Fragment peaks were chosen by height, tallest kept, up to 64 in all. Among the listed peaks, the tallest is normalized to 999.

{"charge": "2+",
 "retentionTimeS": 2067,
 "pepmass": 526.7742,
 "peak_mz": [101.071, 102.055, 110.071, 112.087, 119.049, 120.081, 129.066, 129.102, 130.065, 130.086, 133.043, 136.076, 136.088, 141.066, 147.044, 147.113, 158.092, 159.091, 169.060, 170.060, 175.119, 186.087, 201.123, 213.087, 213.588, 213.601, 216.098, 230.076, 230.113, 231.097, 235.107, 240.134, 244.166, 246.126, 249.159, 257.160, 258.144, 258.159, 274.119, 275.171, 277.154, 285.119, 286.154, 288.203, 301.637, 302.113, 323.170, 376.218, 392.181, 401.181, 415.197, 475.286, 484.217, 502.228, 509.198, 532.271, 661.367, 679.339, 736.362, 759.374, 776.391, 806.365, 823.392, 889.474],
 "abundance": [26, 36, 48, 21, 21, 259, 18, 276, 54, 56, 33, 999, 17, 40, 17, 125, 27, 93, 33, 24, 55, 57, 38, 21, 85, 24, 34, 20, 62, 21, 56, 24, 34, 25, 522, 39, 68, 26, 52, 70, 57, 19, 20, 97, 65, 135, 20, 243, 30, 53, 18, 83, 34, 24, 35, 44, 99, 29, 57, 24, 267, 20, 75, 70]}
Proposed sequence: YLDWVTQK
Conf.: very high
Calculated mass: 1051.5338 Da; Precursor error: +0.0 ppm; Cleavages seen: 7 of 7; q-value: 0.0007; Precursor neutral mass: 1051.534 Da
Annotation: 101.071 (Q immonium) | 129.102 (y1-18) | 130.086 (y1-17) | 136.076 (Y immonium) | 147.113 (y1) | 159.091 (W immonium) | 201.123 (internal VT) | 230.113 (internal TQ) | 249.159 (a2) | 257.160 (y2-18) | 258.144 (y2-17) | 258.159 (internal WV-28) | 274.119 (internal DW-28) | 275.171 (y2) | 277.154 (b2) | 286.154 (internal WV) | 302.113 (internal DW) | 376.218 (y3) | 392.181 (b3) | 401.181 (internal DWV) | 415.197 (internal LDW) | 475.286 (y4) | 502.228 (internal DWVT) | 661.367 (y5) | 776.391 (y6) | 889.474 (y7)

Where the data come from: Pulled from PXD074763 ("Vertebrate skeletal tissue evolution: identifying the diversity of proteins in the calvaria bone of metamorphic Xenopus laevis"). The biological source of the sample is Xenopus laevis. The study characterises the protein composition of calvaria (frontoparietal) bone from metamorphic Xenopus laevis tadpoles, to compare variation between sister proteins produced by gene duplication. Bone matrix proteins were extracted sequentially with guanidine (E1) and then EDTA (E2) and analysed by shotgun proteomics. The digestion used trypsin. Instrument: Q Exactive HF-X; fragmentation: HCD.